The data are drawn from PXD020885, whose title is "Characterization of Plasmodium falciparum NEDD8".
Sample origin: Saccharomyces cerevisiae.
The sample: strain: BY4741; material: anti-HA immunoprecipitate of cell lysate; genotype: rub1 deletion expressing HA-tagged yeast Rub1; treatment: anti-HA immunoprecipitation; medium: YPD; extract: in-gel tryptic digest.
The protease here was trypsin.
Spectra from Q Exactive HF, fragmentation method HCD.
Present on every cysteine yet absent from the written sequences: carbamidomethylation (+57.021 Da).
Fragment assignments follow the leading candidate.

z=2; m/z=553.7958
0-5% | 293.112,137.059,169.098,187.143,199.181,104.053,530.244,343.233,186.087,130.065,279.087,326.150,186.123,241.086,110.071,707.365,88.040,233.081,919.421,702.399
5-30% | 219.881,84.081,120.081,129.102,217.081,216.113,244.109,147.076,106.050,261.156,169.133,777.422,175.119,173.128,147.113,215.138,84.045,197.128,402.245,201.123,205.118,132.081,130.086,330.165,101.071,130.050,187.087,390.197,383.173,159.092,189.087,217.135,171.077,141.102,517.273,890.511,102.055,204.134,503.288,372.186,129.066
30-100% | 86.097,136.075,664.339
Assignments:
175.119 → y1 +R
402.245 → y3 +QV
517.273 → y4 +D
664.339 → y5 +F
777.422 → y6 +I
890.511 → y7 +L
217.081 → b2 +TD
330.165 → b3 +L
189.087 → a2
84.045 → Imm-Q-NH3
86.097 → Imm-L/I
88.040 → Imm-D
101.071 → Imm-Q
120.081 → Imm-F
First choice: TDLIFDQVR
Match confidence: 0.99
Chemical formula: C49H79N13O16
Theoretical neutral mass: 1105.5768 Da
Precursor mass error: +0.2 ppm
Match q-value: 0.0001
Protein's organism: Saccharomyces cerevisiae
Order not shown by the fragments: T1-D2, Q7-V8